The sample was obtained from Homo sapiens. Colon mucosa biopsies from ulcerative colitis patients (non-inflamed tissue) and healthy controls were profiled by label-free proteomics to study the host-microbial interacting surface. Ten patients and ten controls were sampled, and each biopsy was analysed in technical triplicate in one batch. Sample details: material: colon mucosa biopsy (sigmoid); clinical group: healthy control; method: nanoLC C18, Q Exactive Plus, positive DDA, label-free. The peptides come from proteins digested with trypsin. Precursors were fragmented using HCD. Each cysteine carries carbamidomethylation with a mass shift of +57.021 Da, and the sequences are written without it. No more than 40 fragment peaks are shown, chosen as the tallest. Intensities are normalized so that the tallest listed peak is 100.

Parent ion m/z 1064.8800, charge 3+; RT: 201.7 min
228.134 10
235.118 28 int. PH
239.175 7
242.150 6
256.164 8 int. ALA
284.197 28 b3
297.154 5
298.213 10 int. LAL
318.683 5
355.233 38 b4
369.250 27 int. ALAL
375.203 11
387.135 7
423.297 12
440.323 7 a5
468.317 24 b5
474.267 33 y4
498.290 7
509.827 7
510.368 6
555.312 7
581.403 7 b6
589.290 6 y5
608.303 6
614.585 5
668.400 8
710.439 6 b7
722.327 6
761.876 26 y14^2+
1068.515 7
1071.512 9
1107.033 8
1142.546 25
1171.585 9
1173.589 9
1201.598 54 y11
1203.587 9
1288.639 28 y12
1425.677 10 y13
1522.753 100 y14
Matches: {"VALALLEAQAATGTIMDPHSPESLSVDEAVR isolated at M+1": "85%"}
Monoisotopic mass: 3190.6180 Da | Matched intensity: 70% | Bond coverage: 11 of 30 | Protein: Epiplakin (EPPK1, P58107) | Organism: Homo sapiens | Measured neutral mass: 3191.618 Da (M+1 peak)